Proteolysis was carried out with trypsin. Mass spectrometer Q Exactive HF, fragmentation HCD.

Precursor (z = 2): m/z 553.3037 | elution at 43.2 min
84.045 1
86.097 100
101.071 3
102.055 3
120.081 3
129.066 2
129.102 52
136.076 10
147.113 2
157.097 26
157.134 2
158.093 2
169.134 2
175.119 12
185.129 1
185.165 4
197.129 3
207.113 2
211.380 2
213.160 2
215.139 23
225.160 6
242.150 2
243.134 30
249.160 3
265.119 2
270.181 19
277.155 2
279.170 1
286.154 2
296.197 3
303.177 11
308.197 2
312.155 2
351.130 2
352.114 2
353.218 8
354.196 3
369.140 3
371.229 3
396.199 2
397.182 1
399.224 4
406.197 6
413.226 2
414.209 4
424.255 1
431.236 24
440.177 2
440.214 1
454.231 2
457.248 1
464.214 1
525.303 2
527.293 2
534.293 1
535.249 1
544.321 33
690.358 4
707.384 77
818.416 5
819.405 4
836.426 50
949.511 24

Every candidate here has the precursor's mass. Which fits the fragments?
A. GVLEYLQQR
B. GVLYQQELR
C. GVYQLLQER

A; GVLEYLQQR.

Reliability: confident, 99%
Peaks accounted for: 86.10 imm. L/I; 707.38 y5; 129.10 a2; 836.43 y6; 544.32 y4; 243.13 internal LE; 157.10 b2; 949.51 y7; 431.24 y3; 215.14 internal LE-CO; 270.18 b3; 175.12 y1; 303.18 y2; 136.08 imm. Y; 406.20 internal LEY; 818.42 y6-H2O; 819.41 y6-NH3; 399.22 b4; 185.17 internal VL-CO; 690.36 y5-NH3; 414.21 y3-NH3; 101.07 imm. Q; 354.20 y5²⁺; 102.06 imm. E; 371.23 a4; 249.16 internal YL-CO; 286.15 y2-NH3; 527.29 y4-NH3; 277.16 internal YL; 242.15 internal LQ; 213.16 internal VL; 413.23 y3-H2O; 158.09 y1-NH3; 84.05 imm. E-H2O